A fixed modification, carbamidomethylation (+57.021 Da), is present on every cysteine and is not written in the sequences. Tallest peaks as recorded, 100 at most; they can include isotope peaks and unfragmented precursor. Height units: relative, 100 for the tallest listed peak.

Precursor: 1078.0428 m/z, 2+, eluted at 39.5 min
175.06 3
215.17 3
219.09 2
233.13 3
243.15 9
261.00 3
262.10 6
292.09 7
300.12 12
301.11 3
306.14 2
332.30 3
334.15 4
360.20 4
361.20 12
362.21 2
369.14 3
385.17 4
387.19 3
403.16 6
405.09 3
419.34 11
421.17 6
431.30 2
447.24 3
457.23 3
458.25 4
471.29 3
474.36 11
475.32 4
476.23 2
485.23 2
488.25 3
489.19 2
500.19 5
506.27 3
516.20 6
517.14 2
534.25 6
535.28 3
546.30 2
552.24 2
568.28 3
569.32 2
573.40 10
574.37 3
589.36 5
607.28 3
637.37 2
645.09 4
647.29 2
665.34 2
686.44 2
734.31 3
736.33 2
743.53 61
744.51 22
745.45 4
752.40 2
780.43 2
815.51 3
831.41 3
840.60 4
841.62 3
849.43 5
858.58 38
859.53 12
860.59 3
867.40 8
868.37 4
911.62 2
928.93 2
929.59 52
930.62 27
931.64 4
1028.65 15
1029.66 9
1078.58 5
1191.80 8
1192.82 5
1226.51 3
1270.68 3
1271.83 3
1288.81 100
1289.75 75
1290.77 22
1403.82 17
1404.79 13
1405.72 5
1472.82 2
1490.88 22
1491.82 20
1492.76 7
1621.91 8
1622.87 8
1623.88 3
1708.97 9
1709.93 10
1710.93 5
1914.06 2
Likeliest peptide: LEGFSMSDPYVAN[Deamidated]GIVIVSR - very strong, 98%
Molecular formula: C96H151N23O31S
Calculated mass: 2154.0667 Da
Explained intensity: 80%
Cleavages seen: 18 of 19
Matched peaks:
y1 175.06
a2 215.17
b2 243.15
y2 262.10
b3 300.12
y3 361.20
y3+i 362.21
a4 419.34
b4 447.24
y4-NH3 457.23
y4 474.36
y4+i 475.32
a5 506.27
b5-H2O 516.20
b5-H2O+i 517.14
b5 534.25
b5+i 535.28
y5 573.40
y5+i 574.37
a6 637.37
y12^2 645.09
b6-H2O 647.29
b6 665.34
y6 686.44
b7-H2O 734.31
y7 743.53
y7+i 744.51
b7 752.40
y8-H2O 840.60
b8-H2O 849.43
y8 858.58
y8+i 859.53
b8 867.40
b8+i 868.37
y9-H2O 911.62
y9 929.59
y9+i 930.62
y10 1028.65
y10+i 1029.66
y11 1191.80
y11+i 1192.82
b11 1226.51
y12-H2O 1270.68
y12-NH3 1271.83
y12 1288.81
y12+i 1289.75
y13 1403.82
y13+i 1404.79
y14-H2O 1472.82
y14 1490.88
y14+i 1491.82
y15 1621.91
y15+i 1622.87
y16 1708.97
y16+i 1709.93

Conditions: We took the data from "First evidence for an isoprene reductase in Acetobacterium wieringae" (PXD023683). Conditions of this sample: organism: enrichment culture (Acetobacterium wieringae and Comamonas sp.); material: cells; medium: H2/bicarbonate minimal medium; treatment: isoprene; time: 10 days. Proteins were digested with trypsin. Fragmentation was carried out by HCD, with Orbitrap Fusion Lumos as the instrument. MS2 resolution: low (0.5 m/z tolerance).